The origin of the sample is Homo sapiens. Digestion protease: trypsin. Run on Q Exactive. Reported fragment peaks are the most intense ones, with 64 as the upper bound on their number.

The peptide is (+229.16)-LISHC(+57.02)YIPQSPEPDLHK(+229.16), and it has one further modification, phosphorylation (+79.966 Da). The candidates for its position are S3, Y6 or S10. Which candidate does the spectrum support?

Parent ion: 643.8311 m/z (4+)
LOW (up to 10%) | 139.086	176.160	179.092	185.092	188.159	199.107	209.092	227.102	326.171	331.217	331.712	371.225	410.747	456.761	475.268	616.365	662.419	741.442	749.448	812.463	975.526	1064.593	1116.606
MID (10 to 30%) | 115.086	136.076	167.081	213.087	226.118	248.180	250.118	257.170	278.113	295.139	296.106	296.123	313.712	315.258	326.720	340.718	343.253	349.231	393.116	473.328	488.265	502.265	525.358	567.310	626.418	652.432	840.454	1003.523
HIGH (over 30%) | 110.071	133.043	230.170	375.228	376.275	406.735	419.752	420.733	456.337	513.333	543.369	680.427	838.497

b6^2 at 502.265, b6 at 1003.523 and b7 at 1116.606 can be matched with the modification on S10, but not with it on Y6. With the modification on S10 there is a fit to b5^2 at 420.733, b3 at 543.369 and b4 at 680.427; with it on S3 there is not. The site is S10, that is, (+229.16)-LISHC(+57.02)YIPQS(+79.97)PEPDLHK(+229.16).

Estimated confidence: very strong
Assigned peaks:
mz,ion
110.071,immonium H
133.043,immonium C(cam)
136.076,immonium Y
185.092,PD-28 internal
199.107,PE-28 internal
209.092,PE-18 internal
213.087,PD internal
226.118,PQ internal
227.102,PE internal
230.170,tag ion
257.170,y2^2
313.712,y3^2
315.258,a1
326.171,PDL internal
331.712,b4-18^2
340.718,b4^2
343.253,b1
371.225,y4^2
376.275,y1
393.116,PQS(+79.97) internal
410.747,y5-18^2
419.752,y5^2
420.733,b5^2
456.337,b2
475.268,y6-18^2
502.265,b6^2
513.333,y2
525.358,b3-18
543.369,b3
567.310,y8-98^2
626.418,y3
652.432,a4
662.419,b4-18
680.427,b4
741.442,y4
812.463,a5
838.497,y5
840.454,b5
975.526,a6
1003.523,b6
1064.593,y7
1116.606,b7